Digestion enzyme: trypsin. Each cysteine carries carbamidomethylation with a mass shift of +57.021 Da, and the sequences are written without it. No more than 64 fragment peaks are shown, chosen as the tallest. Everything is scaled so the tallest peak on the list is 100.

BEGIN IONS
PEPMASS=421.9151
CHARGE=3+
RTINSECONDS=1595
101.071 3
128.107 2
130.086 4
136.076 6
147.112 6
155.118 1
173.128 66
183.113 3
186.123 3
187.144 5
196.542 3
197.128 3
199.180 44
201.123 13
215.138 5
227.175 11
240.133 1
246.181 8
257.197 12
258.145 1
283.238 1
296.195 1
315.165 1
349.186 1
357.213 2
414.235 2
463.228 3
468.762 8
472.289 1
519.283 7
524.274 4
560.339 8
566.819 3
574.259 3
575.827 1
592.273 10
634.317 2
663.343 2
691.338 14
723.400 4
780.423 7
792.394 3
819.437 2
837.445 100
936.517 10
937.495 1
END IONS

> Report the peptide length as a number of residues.
It contains 12 residues.

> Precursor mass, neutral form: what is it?
The expression (m/z − 1.00728) × 3 evaluates to 1262.723 Da.

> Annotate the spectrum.
147.112 y1 +K, 246.181 y2 +V, 560.339 y5 +GKE, 723.400 y6 +Y, 780.423 y7 +G, 837.445 y8 +G, 936.517 y9 +V, 468.762 y9^2+, 519.283 y10^2+ +T, 575.827 y11^2+ +L, 227.175 b2 +LL, 130.086 y1-NH3, 357.213 y3-H2O, 819.437 y8-H2O, 566.819 y11-H2O^2+, 199.180 a2, 173.128 internal-TV-CO, 183.113 internal-TV-H2O, 186.123 internal-GK, 187.144 internal-LT-CO, 197.128 internal-LT-H2O, 201.123 internal-TV, 215.138 internal-LT, 240.133 internal-KE-H2O, 258.145 internal-KE, 315.165 internal-GKE, 349.186 internal-YGK, 414.235 internal-GKEV, 136.076 imm Y

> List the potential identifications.
1. LLTVGGYGKEVK (confidence 99%)

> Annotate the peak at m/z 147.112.
The identity of the m/z 147.112 peak is y1: the last residue (K), charge 1+.

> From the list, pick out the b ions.
b2.

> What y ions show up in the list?
y1, y2, y5, y6, y7, y8, y9, y10 and y11.

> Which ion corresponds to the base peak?
m/z 837.445 = y8; the last 8 residues (GGYGKEVK), charge 1+.